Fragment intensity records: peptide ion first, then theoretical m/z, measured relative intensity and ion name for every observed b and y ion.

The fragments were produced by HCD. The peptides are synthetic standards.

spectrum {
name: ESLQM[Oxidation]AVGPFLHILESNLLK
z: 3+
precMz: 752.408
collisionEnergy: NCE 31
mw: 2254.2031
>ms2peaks
147.113   27 (y1)
217.082   13 (b2)
260.197   22 (y2)
330.166   4 (b3)
373.281   5 (y3)
458.225   6 (b4)
487.324   4 (y4)
533.816   16 (y9(2+))
574.356   12 (y5)
590.358   7 (y10(2+))
605.260   2 (b5)
676.297   4 (b6)
703.398   15 (y6)
712.419   24 (y12(2+))
720.371   2 (b13(2+))
740.930   100 (y13(2+))
775.365   2 (b7)
790.464   41 (y14(2+))
816.483   40 (y7)
825.983   40 (y15(2+))
899.500   29 (y16(2+))
929.567   29 (y8)
963.529   6 (y17(2+))
1020.072   2 (y18(2+))
1066.625   35 (y9)
1179.710   6 (y10)
1326.778   1 (y11)
1423.831   4 (y12)
1480.852   10 (y13)
}

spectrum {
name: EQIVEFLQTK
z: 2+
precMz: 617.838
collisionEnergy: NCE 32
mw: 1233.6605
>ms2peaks
147.113   8 (y1)
248.160   23 (y2)
258.108   75 (b2)
371.193   15 (b3)
432.745   3 (y7(2+))
470.261   2 (b4)
489.303   26 (y4)
599.304   2 (b5)
636.372   56 (y5)
765.414   96 (y6)
864.483   100 (y7)
977.567   57 (y8)
}

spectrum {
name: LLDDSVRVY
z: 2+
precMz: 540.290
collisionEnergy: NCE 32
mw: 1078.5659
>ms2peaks
182.081   3 (y1)
227.175   10 (b2)
342.202   2 (b3)
437.251   4 (y3)
536.319   5 (y4)
623.351   19 (y5)
738.378   24 (y6)
799.431   2 (b7)
853.405   100 (y7)
966.489   22 (y8)
}

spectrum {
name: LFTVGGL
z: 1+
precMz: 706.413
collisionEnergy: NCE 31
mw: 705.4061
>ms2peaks
132.102   16 (y1)
189.123   21 (y2)
246.145   37 (y3)
261.160   90 (b2)
345.213   32 (y4)
362.207   100 (b3)
446.261   24 (y5)
518.297   9 (b5)
575.319   12 (b6)
}

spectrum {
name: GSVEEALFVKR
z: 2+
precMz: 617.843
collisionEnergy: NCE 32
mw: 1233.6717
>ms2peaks
145.061   8 (b2)
175.119   34 (y1)
244.129   13 (b3)
303.214   19 (y2)
331.721   2 (y5(2+))
367.240   4 (y6(2+))
373.172   15 (b4)
402.282   23 (y3)
431.761   10 (y7(2+))
496.282   31 (y8(2+))
502.214   6 (b5)
545.816   34 (y9(2+))
549.351   68 (y4)
573.251   8 (b6)
589.332   10 (y10(2+))
662.435   63 (y5)
686.336   5 (b7)
733.472   94 (y6)
833.404   3 (b8)
862.515   100 (y7)
991.557   99 (y8)
1090.625   8 (y9)
}

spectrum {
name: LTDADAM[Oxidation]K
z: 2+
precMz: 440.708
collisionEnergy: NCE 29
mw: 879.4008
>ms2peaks
147.113   8 (y1)
215.139   42 (b2)
294.148   14 (y2)
330.166   3 (b3)
365.185   18 (y3)
384.166   3 (y7(2+))
480.212   12 (y4)
551.249   30 (y5)
666.276   100 (y6)
767.324   74 (y7)
}

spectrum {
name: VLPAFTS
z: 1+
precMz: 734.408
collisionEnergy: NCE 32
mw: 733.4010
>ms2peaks
207.098   9 (y2)
213.160   13 (b2)
310.213   10 (b3)
354.166   18 (y3)
381.250   9 (b4)
425.203   2 (y4)
522.256   100 (y5)
528.318   5 (b5)
629.366   3 (b6)
635.340   4 (y6)
}

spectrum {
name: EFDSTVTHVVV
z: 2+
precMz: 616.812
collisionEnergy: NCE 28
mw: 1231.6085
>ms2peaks
118.086   36 (y1)
217.155   41 (y2)
277.118   25 (b2)
327.203   23 (y6(2+))
453.282   20 (y4)
554.330   36 (y5)
653.398   35 (y6)
754.446   34 (y7)
841.478   33 (y8)
917.400   24 (b8)
956.505   100 (y9)
1016.468   46 (b9)
1115.537   20 (b10)
}

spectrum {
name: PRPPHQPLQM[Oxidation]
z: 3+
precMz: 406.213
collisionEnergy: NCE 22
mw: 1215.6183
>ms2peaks
166.053   62 (y1)
254.161   10 (b2)
293.166   5 (b5(2+))
294.112   6 (y2)
357.196   36 (b6(2+))
405.722   35 (b7(2+))
448.267   24 (b4)
462.264   87 (b8(2+))
482.239   1 (y8(2+))
504.249   2 (y4)
526.293   100 (b9(2+))
585.326   11 (b5)
713.384   17 (b6)
923.521   3 (b8)
}

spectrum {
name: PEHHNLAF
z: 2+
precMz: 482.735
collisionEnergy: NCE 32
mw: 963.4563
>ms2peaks
166.086   35 (y1)
227.103   6 (b2)
237.123   15 (y2)
251.114   4 (b4(2+))
308.135   100 (b5(2+))
364.162   8 (b3)
364.677   75 (b6(2+))
400.196   24 (b7(2+))
501.220   12 (b4)
601.309   4 (y5)
615.263   34 (b5)
728.347   14 (b6)
738.368   4 (y6)
799.385   8 (b7)
867.411   1 (y7)
}

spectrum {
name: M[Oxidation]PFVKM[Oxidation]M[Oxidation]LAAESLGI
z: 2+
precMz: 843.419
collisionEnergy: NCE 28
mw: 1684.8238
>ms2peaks
132.102   5 (y1)
189.123   25 (y2)
245.095   19 (b2)
302.207   20 (y3)
389.239   16 (y4)
392.164   21 (b3)
457.203   2 (b7(2+))
491.232   23 (b4)
513.745   10 (b8(2+))
518.282   9 (y5)
549.263   33 (b9(2+))
584.782   41 (b10(2+))
589.319   9 (y6)
649.303   70 (b11(2+))
660.356   5 (y7)
692.819   100 (b12(2+))
749.361   19 (b13(2+))
766.363   4 (b6)
769.901   1 (y14(2+))
777.872   22 (b14(2+))
913.398   6 (b7)
1026.482   11 (b8)
1097.519   15 (b9)
1168.556   10 (b10)
1195.606   6 (y11)
1294.675   4 (y12)
1297.599   14 (b11)
1384.631   7 (b12)
}